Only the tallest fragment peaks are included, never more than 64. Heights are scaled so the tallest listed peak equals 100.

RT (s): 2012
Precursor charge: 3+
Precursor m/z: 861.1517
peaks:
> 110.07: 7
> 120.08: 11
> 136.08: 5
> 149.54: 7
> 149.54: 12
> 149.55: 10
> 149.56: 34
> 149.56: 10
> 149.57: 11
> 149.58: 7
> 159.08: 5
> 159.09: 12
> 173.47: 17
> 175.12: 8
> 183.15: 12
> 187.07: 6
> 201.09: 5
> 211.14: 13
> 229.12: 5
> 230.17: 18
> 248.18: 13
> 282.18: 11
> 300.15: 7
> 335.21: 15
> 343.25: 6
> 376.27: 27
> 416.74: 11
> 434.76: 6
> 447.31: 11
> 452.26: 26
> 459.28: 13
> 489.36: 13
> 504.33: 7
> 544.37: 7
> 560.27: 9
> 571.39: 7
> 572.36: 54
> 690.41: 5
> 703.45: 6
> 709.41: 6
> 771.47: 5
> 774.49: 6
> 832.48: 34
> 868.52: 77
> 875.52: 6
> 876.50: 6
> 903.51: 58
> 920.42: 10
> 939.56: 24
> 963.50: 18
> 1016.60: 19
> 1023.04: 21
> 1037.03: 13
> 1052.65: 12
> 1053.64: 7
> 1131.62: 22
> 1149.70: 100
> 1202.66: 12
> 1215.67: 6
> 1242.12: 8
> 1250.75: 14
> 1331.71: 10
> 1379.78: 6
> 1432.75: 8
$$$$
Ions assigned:
* 1149.70 = y11
* 868.52 = y8
* 903.51 = b6
* 572.36 = b3
* 832.48 = b5
* 939.56 = y9
* 1131.62 = b8
* 1016.60 = b7
* 230.17 = tag ion
* 1250.75 = y12
* 211.14 = internal LP
* 459.28 = b2
* 183.15 = internal LP-CO
* 1202.66 = b9
* 1052.65 = y10
* 282.18 = internal PLA
* 1331.71 = b10
* 560.27 = internal PYAID
* 175.12 = y1
* 1432.75 = b11
* 571.39 = y5
* 300.15 = internal AID
* 544.37 = a3
* 187.07 = internal DA
* 875.52 = a6
* 1379.78 = y13
* 434.76 = y8^2+
* 771.47 = y7
* 229.12 = internal ID
* 136.08 = Y immonium
* 159.08 = internal DA-CO
* 201.09 = internal AE
Peptide: [+229.1629]-TQLPYAIDAETPLAPAELAVLR
Probability: 99%
Mods: a TMT 6/10/11-plex tag on the N-terminus; Theoretical neutral mass: 2580.4366 Da; Precursor mass error: -1.3 ppm; Cleavages seen: 15 of 21; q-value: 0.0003; Source protein: Mitochondrial fission 1 protein (CTHT_0030000, G0S8I4); Location: 2-23; Protein's organism: Chaetomium thermophilum

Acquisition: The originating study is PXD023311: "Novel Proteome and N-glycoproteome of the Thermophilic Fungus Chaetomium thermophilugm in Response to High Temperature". The biological source of the sample is Thermochaetoides thermophila. Recorded for this sample: strain: CGMCC 3.17990; material: mycelium; medium: CCM medium; time: 3 days growth; temperature: 30, 50 and 55 °C mixed in one TMT set; fraction: 4. Digestion: trypsin. Acquisition details: instrument Q Exactive Plus, fragmentation HCD.